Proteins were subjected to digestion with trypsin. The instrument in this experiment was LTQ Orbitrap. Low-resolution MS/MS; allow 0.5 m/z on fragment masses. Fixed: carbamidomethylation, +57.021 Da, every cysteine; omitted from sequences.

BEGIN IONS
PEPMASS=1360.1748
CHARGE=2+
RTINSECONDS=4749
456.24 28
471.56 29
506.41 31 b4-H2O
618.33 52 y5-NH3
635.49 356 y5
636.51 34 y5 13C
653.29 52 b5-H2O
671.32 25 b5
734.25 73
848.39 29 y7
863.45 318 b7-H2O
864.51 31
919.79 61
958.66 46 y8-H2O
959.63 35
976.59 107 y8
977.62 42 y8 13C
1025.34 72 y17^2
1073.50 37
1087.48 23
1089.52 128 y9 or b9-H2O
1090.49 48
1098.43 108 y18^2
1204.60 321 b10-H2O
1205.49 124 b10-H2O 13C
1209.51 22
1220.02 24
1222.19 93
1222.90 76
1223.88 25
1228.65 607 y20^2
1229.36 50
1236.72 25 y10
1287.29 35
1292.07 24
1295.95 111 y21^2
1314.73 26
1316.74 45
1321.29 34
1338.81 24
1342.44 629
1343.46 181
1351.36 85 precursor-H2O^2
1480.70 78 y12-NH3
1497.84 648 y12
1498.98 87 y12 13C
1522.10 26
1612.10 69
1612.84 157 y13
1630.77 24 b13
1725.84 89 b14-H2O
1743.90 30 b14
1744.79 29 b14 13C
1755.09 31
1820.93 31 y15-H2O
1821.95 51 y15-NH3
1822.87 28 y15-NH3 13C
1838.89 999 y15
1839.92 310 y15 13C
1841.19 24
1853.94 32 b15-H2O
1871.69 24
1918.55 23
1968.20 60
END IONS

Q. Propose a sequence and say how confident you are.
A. EK(+6)PYFPIPEDCTFIQNVPLEDR(+6) (confidence 99%)

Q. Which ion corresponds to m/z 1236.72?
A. m/z 1236.72 is due to y10, that is, the last 10 residues (FIQNVPLEDR), charge 1+.